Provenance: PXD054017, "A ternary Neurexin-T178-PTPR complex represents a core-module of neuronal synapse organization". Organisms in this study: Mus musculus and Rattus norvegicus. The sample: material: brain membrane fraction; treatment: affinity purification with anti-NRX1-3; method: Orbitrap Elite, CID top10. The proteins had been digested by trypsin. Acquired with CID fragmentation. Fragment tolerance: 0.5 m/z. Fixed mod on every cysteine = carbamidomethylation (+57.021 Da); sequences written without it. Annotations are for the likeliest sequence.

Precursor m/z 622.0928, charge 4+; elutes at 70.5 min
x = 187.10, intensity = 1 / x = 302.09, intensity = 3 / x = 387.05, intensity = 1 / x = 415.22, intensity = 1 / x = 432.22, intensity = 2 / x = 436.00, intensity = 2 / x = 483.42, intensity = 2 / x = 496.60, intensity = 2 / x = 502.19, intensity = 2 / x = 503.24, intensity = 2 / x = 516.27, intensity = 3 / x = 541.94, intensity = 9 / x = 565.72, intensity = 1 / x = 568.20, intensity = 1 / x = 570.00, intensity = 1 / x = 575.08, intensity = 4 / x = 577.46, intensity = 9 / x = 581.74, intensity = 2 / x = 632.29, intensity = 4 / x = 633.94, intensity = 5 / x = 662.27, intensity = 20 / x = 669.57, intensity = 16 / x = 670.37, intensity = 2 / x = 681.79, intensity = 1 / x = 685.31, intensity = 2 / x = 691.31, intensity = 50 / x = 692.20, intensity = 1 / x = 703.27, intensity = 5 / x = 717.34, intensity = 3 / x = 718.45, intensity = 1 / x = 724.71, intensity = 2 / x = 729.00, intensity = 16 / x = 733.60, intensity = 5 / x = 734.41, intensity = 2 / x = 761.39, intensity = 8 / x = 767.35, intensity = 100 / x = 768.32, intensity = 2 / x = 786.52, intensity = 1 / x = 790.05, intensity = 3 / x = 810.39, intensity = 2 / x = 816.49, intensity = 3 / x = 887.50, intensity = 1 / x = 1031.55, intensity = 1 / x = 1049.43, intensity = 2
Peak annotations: 541.94 -> y(9)++, 577.46 -> y(10)++ +A, 633.94 -> y(11)++ +L, 669.57 -> y(12)++ +A, 733.60 -> y(13)++ +Q, 790.05 -> y(14)++ +L, 662.27 -> y(17)+++ +YNK, 691.31 -> y(18)+++ +S, 729.00 -> y(19)+++ +L, 767.35 -> y(20)+++ +D, 302.09 -> b(3)+ +SVD, 575.08 -> b(10)++, 761.39 -> b(7)-H2O+ or y(20)-H2O+++
Proposed peptides: {"SVDLSYNKLQALAPDLFHGLRK": "99%"}
Theoretical neutral mass: 2484.3489 Da
Error: -2.7 ppm
Share of listed intensity explained: 81%
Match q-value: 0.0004
Measured neutral mass: 2484.342 Da